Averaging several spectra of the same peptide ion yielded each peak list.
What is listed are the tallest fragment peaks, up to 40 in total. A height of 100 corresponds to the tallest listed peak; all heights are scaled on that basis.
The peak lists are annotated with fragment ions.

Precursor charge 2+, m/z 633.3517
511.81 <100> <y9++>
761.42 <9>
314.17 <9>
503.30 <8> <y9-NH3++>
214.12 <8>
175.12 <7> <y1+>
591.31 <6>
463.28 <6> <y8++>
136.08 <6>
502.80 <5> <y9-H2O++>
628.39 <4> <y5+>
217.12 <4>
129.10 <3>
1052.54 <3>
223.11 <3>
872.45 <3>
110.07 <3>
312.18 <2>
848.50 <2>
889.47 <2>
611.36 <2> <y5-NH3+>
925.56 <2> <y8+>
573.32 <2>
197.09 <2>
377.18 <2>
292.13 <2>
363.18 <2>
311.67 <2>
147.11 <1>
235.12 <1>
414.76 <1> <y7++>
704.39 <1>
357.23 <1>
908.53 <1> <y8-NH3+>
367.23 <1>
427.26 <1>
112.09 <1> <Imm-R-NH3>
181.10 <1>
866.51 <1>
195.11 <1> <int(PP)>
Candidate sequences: {"AGDPPSIPLSRR": "90%"}
Mods: none
Molecular formula: C54H92N18O17
Calculated monoisotopic mass: 1264.6888 Da
Share of listed intensity explained: 63%
Bonds covered: 5 of 11
Order not fixed by the main ion series: A1-D3, S6-I7, P8-R11

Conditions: Sample origin: Escherichia coli. The technique used to fragment the peptides was HCD.